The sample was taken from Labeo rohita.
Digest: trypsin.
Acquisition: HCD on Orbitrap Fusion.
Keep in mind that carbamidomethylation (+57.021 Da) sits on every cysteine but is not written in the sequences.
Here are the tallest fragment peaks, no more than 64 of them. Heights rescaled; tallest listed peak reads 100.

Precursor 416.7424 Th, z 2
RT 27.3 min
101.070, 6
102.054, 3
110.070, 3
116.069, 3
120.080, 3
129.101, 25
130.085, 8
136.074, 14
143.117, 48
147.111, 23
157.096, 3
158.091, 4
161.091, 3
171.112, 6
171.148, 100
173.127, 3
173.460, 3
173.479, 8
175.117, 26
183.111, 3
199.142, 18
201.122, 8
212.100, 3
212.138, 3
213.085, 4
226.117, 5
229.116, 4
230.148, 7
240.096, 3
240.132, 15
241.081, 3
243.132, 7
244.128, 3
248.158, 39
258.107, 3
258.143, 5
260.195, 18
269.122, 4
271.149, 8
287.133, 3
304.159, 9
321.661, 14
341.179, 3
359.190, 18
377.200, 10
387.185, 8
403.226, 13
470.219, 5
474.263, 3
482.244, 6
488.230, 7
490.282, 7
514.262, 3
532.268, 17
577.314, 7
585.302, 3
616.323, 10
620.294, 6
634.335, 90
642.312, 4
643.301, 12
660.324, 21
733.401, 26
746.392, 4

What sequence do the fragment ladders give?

The precursor has m/z 416.7424 and charge 2+, which gives a neutral mass of 831.470 Da.

From a start of water plus a proton (19.018), the y ions read from the C-terminal end:
y1 147.111: +128.093 = K
y2 248.158: +101.047 = T
y3 377.200: +129.042 = E
y4 490.282: +113.082 = L/I
y5 577.314: +87.032 = S
y6 634.335: +57.021 = G
y7 733.401: +99.066 = V
Subtract the last y ion from the whole peptide (MH+): 99.08 = V

Match = VVGSLETK, mass (calc.) = 831.470 Da. The ladders do not distinguish L from I.

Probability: 0.99
Fragment ions:
* 102.054 = imm E
* 129.101 = y(1)-H2O
* 130.085 = y(1)-NH3
* 147.111 = y(1)
* 157.096 = int(VG)
* 171.148 = a(2)
* 173.127 = int(SL-CO)
* 183.111 = int(SL-H2O)
* 199.142 = b(2)
* 201.122 = int(SL)
* 226.117 = int(VGS-H2O)
* 230.148 = y(2)-H2O
* 240.132 = int(GSL-H2O)
* 243.132 = int(LE)
* 244.128 = int(VGS)
* 248.158 = y(2)
* 258.143 = int(GSL)
* 359.190 = y(3)-H2O
* 377.200 = y(3)
* 387.185 = int(GSLE)
* 490.282 = y(4)
* 577.314 = y(5)
* 616.323 = y(6)-H2O
* 634.335 = y(6)
* 733.401 = y(7)